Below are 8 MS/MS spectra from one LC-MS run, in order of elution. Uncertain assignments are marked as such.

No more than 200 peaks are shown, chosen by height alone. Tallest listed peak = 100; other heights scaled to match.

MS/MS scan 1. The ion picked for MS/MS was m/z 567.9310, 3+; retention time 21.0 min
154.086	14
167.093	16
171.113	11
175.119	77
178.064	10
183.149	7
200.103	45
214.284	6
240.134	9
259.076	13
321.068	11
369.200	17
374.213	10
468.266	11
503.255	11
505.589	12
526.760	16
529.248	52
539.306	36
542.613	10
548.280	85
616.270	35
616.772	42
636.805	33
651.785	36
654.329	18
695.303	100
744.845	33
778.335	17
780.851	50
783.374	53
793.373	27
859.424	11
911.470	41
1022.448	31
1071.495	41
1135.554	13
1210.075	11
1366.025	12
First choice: AAGLSAC[+57.0215]C[+57.0215]KEDAVH[+57.0215]R
Confidence: fairly confident
Fragment matches: 171.113 int GL | 175.119 y1 | 200.103 b3 | 321.068 int C[+57.0215]C[+57.0215] | 369.200 y2 | 468.266 y3 | 539.306 y4 | 616.270 y9^2+ | 616.772 y9^2+ 13C | 651.785 y10^2+ | 654.329 y5 | 695.303 y11^2+ | 783.374 y6 | 911.470 y7 | 1071.495 y8

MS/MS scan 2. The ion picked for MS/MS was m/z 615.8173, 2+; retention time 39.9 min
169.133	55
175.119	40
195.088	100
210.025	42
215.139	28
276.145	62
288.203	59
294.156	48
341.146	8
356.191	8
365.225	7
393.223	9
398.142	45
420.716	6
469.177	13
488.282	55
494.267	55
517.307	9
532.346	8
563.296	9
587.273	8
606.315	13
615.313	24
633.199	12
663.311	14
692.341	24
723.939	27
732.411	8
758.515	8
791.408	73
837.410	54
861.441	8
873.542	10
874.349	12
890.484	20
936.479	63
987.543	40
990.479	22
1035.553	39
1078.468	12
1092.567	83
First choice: HGVVYADAELR as its M+1 isotope
Confidence: confident
Fragment matches: 175.119 y1 | 195.088 b2 | 276.145 b3-H2O | 288.203 y2 | 294.156 b3 | 393.223 b4 | 488.282 y4 | 606.315 prec-H2O^2+ | 615.313 prec^2+ | 837.410 y7 | 936.479 y8 | 1035.553 y9 | 1092.567 y10

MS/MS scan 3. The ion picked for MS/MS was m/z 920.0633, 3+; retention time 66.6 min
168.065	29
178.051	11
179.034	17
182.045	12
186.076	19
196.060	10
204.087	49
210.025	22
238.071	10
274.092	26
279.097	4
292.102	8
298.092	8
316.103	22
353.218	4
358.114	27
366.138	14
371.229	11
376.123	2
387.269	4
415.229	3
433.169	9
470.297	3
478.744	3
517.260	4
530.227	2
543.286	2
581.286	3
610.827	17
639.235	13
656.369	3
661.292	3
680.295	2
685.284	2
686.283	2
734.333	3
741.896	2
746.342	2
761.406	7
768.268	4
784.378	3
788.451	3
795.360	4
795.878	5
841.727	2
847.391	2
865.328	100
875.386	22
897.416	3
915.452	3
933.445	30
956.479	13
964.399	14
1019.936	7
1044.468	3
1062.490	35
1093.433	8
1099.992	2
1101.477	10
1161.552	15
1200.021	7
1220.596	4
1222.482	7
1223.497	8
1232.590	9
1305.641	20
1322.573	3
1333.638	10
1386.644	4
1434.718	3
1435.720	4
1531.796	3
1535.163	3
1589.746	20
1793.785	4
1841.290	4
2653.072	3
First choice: RISC[+57.0215]PTC[+57.0215]PEGYTLEEVPESC[+57.0215]C[+57.0215]GR as its M+1 isotope
Confidence: fairly confident
Fragment matches: 376.123 y6-NH3^2+ | 433.169 y7^2+ | 517.260 b4 | 639.235 y5 | 661.292 b11^2+ | 768.268 y6 | 847.391 a7 | 865.328 y7 | 875.386 b7 | 964.399 y8 | 1093.433 y9 | 1101.477 b9 | 1222.482 y10 | 1793.785 b15

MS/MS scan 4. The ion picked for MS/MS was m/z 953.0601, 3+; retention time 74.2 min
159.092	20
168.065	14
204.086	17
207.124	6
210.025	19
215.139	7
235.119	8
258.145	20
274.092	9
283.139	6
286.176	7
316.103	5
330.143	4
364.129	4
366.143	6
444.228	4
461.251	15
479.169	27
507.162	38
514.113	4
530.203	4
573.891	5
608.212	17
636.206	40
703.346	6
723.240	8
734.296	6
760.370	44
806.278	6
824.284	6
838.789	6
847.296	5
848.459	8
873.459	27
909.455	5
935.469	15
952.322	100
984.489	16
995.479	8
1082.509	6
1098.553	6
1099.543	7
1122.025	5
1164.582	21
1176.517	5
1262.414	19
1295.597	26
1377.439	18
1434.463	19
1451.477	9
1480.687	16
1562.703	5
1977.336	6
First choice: C[+39.9949]EPHESTC[+57.0215]YDDGKMYQIGNQWQK
Confidence: leaning
Fragment matches: 159.092 imm W | 207.124 int PH-CO | 235.119 int PH | 258.145 y2-NH3 | 444.228 y3-NH3 | 461.251 y3 | 479.169 a4 | 507.162 b4 | 608.212 a5 | 636.206 b5 | 703.346 y5 | 723.240 b6 | 760.370 y6 | 806.278 b7-H2O | 824.284 b7 | 838.789 b14-NH3^2+ | 847.296 b14^2+ | 873.459 y7 | 984.489 y8-NH3 | 1164.582 y9 | 1262.414 b10 | 1295.597 y10 | 1377.439 b11 | 1434.463 b12

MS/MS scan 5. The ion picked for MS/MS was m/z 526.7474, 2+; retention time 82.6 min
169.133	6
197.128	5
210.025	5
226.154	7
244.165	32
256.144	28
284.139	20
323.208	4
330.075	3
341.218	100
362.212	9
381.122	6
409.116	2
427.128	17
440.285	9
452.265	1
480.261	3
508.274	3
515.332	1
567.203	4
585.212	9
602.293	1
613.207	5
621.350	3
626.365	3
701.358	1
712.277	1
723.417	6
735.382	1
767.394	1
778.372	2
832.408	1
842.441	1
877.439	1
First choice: C[+39.9949]GEPWVPPK
Confidence: leaning
Fragment matches: 169.133 int VP-CO | 197.128 int VP | 226.154 y2-H2O | 244.165 y2 | 256.144 int PW-CO | 284.139 int PW | 323.208 y3-H2O | 330.075 b3 | 341.218 y3 | 362.212 y6^2+ | 409.116 b4-H2O | 427.128 b4 | 440.285 y4 | 480.261 int PWVP | 585.212 a5 | 613.207 b5 | 626.365 y5 | 712.277 b6 | 723.417 y6

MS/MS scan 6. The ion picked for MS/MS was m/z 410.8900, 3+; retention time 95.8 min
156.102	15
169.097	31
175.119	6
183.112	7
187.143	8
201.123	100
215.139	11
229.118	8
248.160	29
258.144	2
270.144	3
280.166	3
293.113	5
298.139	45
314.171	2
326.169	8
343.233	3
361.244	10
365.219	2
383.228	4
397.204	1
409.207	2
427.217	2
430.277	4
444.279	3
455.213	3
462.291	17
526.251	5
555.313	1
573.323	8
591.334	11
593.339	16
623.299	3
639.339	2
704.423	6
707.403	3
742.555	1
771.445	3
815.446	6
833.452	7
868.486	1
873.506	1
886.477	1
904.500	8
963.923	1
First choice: DIPAEIETLTK as its M+1 isotope
Confidence: fairly confident
Fragment matches: 169.097 int PA | 187.143 int TL-CO | 201.123 a2 | 215.139 int TL | 229.118 b2 | 248.160 y2 | 298.139 int PAE | 314.171 int AEI | 326.169 b3 | 343.233 y3-H2O | 361.244 y3 | 397.204 b4 | 444.279 y4-H2O | 462.291 y4 | 526.251 b5 | 573.323 y5-H2O | 591.334 y5 | 639.339 b6 | 704.423 y6 | 815.446 y7-H2O | 833.452 y7 | 886.477 y8-H2O | 904.500 y8

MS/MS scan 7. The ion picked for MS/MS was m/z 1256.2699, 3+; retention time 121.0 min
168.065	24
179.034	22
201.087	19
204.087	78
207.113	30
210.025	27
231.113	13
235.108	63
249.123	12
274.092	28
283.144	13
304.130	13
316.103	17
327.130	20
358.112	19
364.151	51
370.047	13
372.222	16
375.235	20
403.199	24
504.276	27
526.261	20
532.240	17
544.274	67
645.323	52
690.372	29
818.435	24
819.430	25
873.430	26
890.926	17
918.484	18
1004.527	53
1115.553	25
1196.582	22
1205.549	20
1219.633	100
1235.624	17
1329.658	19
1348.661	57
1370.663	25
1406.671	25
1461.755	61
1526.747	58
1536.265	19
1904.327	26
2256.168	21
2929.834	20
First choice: YAEFSVEQASYVALDKQMDQLESQSVQSVETVR as its M+2 isotope
Confidence: doubtful
Runners-up: YAEFSVEQASYVALDKQ[+0.9840]MDQLESQSVQSVETVR as its M+1 isotope - doubtful; YAEFSVEQASYVALDKQMDQ[+0.9840]LESQSVQSVETVR as its M+1 isotope - doubtful
The extra dalton could be deamidation or an isotope peak.
Fragment matches (best match): 207.113 a2 | 235.108 b2 | 364.151 b3 | 375.235 y3 | 504.276 y4 | 690.372 y6 | 818.435 y7 | 1004.527 y9 | 1115.553 y10-NH3 | 1219.633 y11 | 1348.661 y12 | 1370.663 y24^2+ | 1461.755 y13

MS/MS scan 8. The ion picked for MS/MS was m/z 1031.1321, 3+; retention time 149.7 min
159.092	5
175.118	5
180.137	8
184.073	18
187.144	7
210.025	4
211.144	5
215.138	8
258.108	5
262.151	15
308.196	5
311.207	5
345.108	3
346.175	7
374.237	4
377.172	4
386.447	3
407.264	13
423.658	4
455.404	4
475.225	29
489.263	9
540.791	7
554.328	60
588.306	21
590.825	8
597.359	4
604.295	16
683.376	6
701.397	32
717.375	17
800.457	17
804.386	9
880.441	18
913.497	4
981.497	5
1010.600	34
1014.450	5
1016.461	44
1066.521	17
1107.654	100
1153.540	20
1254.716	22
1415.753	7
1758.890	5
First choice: AADYSYVLMFTVSDENMSWYLDDNIK as its M+1 isotope
Confidence: fairly confident
Fragment matches: 159.092 imm W | 258.108 b3 | 374.237 y3 | 489.263 y4 | 604.295 y5 | 717.375 y6 | 880.441 y7 | 1014.450 b9 | 1066.521 y8 | 1153.540 y9

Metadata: Origin (species): Salmo salar. Plasma diluted to 40 µg protein, in-solution trypsin digestion, ZipTip C18 cleanup; nanoLC on 50 cm Acclaim PepMap C18 coupled to Q Exactive, DDA top-10 HCD, label-free MS1 quantification with MaxQuant. Recorded for this sample: material: blood plasma. Proteins were digested with trypsin. The experiment used Q Exactive as its mass spectrometer.